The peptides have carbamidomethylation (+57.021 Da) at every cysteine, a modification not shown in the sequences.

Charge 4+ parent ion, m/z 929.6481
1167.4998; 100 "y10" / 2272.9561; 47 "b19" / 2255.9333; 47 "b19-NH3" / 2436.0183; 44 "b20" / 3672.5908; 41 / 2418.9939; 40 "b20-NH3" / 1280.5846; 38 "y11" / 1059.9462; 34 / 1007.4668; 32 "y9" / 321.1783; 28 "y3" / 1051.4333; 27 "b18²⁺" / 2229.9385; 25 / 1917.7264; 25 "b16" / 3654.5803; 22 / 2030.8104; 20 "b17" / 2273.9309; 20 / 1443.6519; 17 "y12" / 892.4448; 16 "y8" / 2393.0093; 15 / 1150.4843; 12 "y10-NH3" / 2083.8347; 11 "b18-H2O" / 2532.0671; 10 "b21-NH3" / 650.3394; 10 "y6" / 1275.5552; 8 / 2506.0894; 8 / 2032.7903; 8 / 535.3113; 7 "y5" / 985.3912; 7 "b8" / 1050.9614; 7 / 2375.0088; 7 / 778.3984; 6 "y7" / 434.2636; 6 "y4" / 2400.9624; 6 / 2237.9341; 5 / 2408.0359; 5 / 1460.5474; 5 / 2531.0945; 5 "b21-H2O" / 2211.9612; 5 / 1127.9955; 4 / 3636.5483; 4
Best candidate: ECCHGDLLECADDRADLAK(carb)YICDNQDTISSK
Match probability: 90%
PTMs: carbamylation on K19; Precursor error: -0.6 ppm; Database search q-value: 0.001; Protein: Albumin (ALB, P02769); Location: 267-297; Protein's organism: Bos taurus; Order taken from the database: E1-L8, E9-D16, S29-K31

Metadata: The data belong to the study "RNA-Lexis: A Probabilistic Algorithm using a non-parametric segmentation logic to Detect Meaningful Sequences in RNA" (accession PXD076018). The sample was sourced from Homo sapiens. enzyme=trypsin. The mass spectrometer was Orbitrap Exploris 480. Fragment m/z values are singly charged equivalents where a charge could be assigned, and as recorded otherwise.